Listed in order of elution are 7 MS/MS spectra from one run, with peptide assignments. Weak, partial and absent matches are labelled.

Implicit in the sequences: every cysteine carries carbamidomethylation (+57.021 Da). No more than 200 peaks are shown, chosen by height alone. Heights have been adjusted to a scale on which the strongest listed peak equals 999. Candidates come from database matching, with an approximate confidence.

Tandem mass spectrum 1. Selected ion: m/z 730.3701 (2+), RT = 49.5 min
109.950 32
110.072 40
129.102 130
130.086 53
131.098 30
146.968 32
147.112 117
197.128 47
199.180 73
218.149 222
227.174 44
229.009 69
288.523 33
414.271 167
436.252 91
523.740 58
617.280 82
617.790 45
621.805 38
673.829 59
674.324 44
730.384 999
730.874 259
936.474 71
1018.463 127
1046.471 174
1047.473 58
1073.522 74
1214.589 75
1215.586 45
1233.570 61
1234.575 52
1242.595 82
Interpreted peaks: 147.112 = y1 | 218.149 = y2 | 414.271 = y4 | 936.474 = y9 | 1073.522 = y10 | 1233.570 = y11 | 617.280 = y11(2+) | 673.829 = y12(2+) | 227.174 = b2 | 1046.471 = b9 | 523.740 = b9(2+) | 1242.595 = b11 | 621.805 = b11(2+) | 129.102 = y1-H2O | 130.086 = y1-NH3 | 199.180 = a2 | 197.128 = int. VP | 110.072 = immonium H | 1047.473 = b9 iso1 | 1234.575 = y11 iso1
Putative peptide: ILCHNGETVPVAK + a sodium ion in place of a proton (+21.982 Da) (site open), 0.90

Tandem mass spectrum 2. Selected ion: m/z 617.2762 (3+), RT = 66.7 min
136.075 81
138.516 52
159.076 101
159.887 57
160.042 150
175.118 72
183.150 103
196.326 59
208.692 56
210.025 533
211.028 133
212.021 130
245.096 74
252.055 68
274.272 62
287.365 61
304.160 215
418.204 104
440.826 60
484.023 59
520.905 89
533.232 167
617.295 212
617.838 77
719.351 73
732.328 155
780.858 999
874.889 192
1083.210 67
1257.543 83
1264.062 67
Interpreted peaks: 175.118 = y1 | 304.160 = y2 | 418.204 = y3 | 533.232 = y4 | 732.328 = y13(2+) | 780.858 = y14(2+) | 520.905 = y14(3+) | 874.889 = y16(2+) | 159.076 = b2
Putative peptide: TGMPLAREDASGMN(deam)NER, 0.60; TGMPLAREDASGMNN(deam)ER, 0.40
Localization is not certain.

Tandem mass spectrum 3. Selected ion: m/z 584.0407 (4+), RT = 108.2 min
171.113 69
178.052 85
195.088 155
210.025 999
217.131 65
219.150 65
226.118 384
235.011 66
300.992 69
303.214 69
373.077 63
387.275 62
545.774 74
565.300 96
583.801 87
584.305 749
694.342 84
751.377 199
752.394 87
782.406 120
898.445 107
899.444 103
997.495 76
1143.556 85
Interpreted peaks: 303.214 = y2 | 751.377 = y6 | 898.445 = y7 | 195.088 = b2 | 545.774 = b11(2+) | 899.444 = y7 iso1
Putative peptide: GHSN(deam)GRVPGLNTPFFGEFDRK, 0.70; GHSNGRVPGLN(deam)TPFFGEFDRK, 0.20

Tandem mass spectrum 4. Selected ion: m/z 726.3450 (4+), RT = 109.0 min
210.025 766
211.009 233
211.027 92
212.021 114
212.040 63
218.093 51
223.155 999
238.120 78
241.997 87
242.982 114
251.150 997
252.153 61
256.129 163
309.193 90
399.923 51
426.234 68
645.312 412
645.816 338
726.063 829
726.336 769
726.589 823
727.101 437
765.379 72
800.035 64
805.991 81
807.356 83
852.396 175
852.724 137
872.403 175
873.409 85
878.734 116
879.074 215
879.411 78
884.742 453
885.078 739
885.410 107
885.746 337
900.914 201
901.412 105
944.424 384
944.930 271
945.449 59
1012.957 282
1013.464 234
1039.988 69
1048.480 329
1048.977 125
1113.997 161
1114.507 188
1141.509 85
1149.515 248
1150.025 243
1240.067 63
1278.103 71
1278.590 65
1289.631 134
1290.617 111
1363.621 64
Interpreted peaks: 645.312 = y10(2+) | 872.403 = y14(2+) | 900.914 = y15(2+) | 944.424 = y16(2+) | 1012.957 = y17(2+) | 1048.480 = y18(2+) | 1113.997 = y19(2+) | 1149.515 = y20(2+) | 852.396 = y23(3+) | 884.742 = y24(3+) | 251.150 = b2 | 223.155 = a2 | 238.120 = int. PGT-H2O | 256.129 = int. PGT | 426.234 = int. PGTVA | 252.153 = b2 iso1 | 645.816 = y10(2+) iso1 | 852.724 = y23(3+) iso1 | 885.078 = y24(3+) iso1 | 885.410 = y24(3+) iso2 | 901.412 = y15(2+) iso1 | 944.930 = y16(2+) iso1 | 1013.464 = y17(2+) iso1 | 1048.977 = y18(2+) iso1 | 1114.507 = y19(2+) iso1 | 1150.025 = y20(2+) iso1
Putative peptide: HLPGTVAMAHSGPNQN(deam)GSQFFFNMRR, 0.85
Mass error: -1.5 ppm
Residues the ladder does not order: H1-L2, G4-V6, P13-N16, G17-R26

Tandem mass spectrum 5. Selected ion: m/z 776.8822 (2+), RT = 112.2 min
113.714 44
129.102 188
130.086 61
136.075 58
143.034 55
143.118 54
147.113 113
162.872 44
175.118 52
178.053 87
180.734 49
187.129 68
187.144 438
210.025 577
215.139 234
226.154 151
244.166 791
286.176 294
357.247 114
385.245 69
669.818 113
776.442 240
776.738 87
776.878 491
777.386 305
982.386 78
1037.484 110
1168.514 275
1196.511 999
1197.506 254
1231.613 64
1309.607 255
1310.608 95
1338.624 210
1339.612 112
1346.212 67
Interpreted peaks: 147.113 = y1 | 244.166 = y2 | 357.247 = y3 | 1037.484 = y9 | 1168.514 = y10 | 1338.624 = y12 | 669.818 = y12(2+) | 215.139 = b2 | 286.176 = b3 | 385.245 = b4 | 1196.511 = b11 | 1309.607 = b12 | 129.102 = y1-H2O | 130.086 = y1-NH3 | 226.154 = y2-H2O | 187.144 = a2 | 776.878 = prec(2+) | 777.386 = prec(2+) iso1 | 1197.506 = b11 iso1 | 1310.608 = b12 iso1
Putative peptide: TIAVMVEDEADIPK and a sodium ion in place of a proton (+21.982 Da), position not fixed by the fragments, 0.90

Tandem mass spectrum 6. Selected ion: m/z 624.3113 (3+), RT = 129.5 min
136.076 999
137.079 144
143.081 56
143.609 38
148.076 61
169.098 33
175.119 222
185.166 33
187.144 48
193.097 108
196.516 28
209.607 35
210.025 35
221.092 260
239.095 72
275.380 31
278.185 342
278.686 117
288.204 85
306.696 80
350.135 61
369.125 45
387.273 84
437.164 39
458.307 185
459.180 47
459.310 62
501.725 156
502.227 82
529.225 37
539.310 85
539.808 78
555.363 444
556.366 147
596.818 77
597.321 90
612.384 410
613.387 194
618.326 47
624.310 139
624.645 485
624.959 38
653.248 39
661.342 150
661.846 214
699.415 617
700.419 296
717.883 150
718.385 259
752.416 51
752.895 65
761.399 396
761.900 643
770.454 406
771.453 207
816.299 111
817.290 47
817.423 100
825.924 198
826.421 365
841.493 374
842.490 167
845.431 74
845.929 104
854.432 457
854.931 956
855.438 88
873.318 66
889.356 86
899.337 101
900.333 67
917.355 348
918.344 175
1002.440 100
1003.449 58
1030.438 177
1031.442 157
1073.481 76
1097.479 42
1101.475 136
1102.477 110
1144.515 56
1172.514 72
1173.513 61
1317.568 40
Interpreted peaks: 175.119 = y1 | 288.204 = y2 | 387.273 = y3 | 458.307 = y4 | 555.363 = y5 | 278.185 = y5(2+) | 612.384 = y6 | 306.696 = y6(2+) | 699.415 = y7 | 770.454 = y8 | 841.493 = y9 | 596.818 = y12(2+) | 661.342 = y13(2+) | 717.883 = y14(2+) | 761.399 = y15(2+) | 825.924 = y16(2+) | 854.432 = y17(2+) | 221.092 = b2 | 350.135 = b3 | 437.164 = b4 | 816.299 = b7 | 917.355 = b8 | 1030.438 = b9 | 1101.475 = b10 | 1172.514 = b11 | 845.431 = y17-H2O(2+) | 899.337 = b8-H2O | 193.097 = a2 | 889.356 = a8 | 1002.440 = a9 | 1073.481 = a10 | 1144.515 = a11 | 624.310 = prec(3+) | 143.081 = int. AA | 169.098 = int. PA | 136.076 = immonium Y | 137.079 = immonium Y iso1 | 278.686 = y5(2+) iso1 | 459.310 = y4 iso1 | 556.366 = y5 iso1 | 597.321 = y12(2+) iso1 | 613.387 = y6 iso1 | 661.846 = y13(2+) iso1 | 700.419 = y7 iso1 | 718.385 = y14(2+) iso1 | 761.900 = y15(2+) iso1 | 771.453 = y8 iso1 | 826.421 = y16(2+) iso1 | 842.490 = y9 iso1 | 845.929 = y17-H2O(2+) iso1 | 900.333 = b8-H2O iso1 | 1003.449 = a9 iso1 | 1031.442 = b9 iso1 | 1102.477 = b10 iso1 | 1173.513 = b11 iso1
Putative peptide: YGESLEDTIAASGPAVLR and a sodium ion in place of a proton (+21.982 Da), position not fixed by the fragments, 0.90

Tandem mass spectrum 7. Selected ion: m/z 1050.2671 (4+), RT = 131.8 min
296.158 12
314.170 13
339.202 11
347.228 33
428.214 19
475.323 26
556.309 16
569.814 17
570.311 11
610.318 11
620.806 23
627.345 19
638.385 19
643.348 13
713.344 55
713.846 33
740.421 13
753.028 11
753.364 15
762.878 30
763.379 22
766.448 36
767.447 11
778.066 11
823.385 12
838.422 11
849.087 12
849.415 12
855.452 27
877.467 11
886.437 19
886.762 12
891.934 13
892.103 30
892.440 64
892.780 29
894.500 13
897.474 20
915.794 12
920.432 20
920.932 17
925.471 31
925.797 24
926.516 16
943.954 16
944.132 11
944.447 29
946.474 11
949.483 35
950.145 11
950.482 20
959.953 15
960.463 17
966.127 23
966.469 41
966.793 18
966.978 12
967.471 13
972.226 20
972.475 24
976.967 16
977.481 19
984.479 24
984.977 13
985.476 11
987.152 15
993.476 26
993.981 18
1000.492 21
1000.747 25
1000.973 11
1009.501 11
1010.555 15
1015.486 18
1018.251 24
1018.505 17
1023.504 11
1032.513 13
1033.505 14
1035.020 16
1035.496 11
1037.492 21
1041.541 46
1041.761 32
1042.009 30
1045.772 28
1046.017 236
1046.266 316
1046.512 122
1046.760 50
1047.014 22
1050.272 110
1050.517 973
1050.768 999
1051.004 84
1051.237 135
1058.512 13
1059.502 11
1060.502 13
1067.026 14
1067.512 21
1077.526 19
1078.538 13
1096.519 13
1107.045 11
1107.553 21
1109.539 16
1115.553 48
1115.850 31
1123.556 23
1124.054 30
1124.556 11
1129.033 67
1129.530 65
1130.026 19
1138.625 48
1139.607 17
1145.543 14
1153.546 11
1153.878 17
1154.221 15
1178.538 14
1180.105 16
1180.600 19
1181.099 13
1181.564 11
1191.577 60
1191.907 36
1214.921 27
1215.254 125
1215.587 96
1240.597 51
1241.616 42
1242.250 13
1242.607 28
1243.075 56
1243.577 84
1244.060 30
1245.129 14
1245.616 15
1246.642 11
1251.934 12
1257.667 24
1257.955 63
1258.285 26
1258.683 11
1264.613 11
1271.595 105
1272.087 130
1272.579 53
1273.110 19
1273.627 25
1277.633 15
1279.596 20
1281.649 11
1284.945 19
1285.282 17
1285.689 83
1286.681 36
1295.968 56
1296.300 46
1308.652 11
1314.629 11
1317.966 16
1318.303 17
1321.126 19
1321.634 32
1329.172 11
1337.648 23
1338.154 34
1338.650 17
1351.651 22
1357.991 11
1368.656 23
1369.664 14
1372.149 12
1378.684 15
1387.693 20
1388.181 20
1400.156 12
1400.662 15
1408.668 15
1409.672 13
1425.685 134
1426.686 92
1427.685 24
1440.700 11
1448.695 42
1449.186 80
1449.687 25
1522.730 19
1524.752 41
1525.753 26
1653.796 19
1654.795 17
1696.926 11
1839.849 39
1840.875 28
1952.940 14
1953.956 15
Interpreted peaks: 1129.033 = y21(2+) | 753.028 = y21(3+) | 1243.075 = y23(2+) | 1271.595 = y24(2+) | 1321.126 = y25(2+) | 1400.156 = y27(2+) | 897.474 = b7 | 1010.555 = b8 | 1138.625 = b9 | 569.814 = b9(2+) | 1285.689 = b10 | 643.348 = b10(2+) | 1317.966 = b36(3+) | 1240.597 = b22-H2O(2+) | 1045.772 = prec-NH3(4+) | 570.311 = b9(2+) iso1 | 753.364 = y21(3+) iso1 | 1046.017 = prec-NH3(4+) iso1 | 1046.266 = prec-NH3(4+) iso2 | 1046.512 = prec-NH3(4+) iso3 | 1129.530 = y21(2+) iso1 | 1130.026 = y21(2+) iso2 | 1243.577 = y23(2+) iso1 | 1272.087 = y24(2+) iso1 | 1272.579 = y24(2+) iso2 | 1318.303 = b36(3+) iso1 | 1321.634 = y25(2+) iso1 | 1400.662 = y27(2+) iso1
Putative peptide: LQELREQLQFP(ox)GTVGPMPEIMSATGRPAESYTEAYGAR as its M+1 isotope, 0.35; LQELREQLQFPGTVGPM(ox)PEIMSATGRPAESYTEAYGAR as its M+1 isotope, 0.25
Localization is not certain.

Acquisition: Species listed for the study: Leishmania tarentolae and Trypanosoma cruzi cruzi. Digestion protease: trypsin. MS used: Q Exactive.